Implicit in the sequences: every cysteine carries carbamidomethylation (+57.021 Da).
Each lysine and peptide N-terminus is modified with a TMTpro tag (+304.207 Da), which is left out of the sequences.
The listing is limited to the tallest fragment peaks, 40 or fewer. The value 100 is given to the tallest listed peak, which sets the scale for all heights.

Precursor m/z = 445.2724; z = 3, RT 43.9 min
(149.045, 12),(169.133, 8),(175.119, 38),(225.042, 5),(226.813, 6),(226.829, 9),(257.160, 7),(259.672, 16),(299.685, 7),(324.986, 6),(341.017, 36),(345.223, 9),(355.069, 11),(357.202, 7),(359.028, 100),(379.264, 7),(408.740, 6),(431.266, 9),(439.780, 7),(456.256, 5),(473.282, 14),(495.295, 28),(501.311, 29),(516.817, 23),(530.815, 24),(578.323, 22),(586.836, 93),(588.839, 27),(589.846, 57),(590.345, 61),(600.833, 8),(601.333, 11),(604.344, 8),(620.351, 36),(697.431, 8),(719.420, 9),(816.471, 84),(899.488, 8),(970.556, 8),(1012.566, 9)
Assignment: GRPVFQAVR
ID confidence: very strong
Modified residues: only the fixed ones
Formula: C54[13C]7H101N17[15N]2O14
Bonds covered: 7 of 8
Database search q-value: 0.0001
Neutral mass: 1332.795 Da
Order not shown by the fragments: G1-R2
Ions assigned: y7 816.471, y1 175.119, y5 620.351, b2-17 501.311, b6^2 495.295, b7^2 530.815, b2^2 259.672, y4 473.282, b5^2 431.266, y3 345.223, y6 719.420, b4-17 697.431, y2-17 257.160, b3-17^2 299.685, y7^2 408.740, y4-17 456.256

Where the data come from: Digestion of the proteins employed trypsin. Data were collected on Orbitrap Fusion Lumos.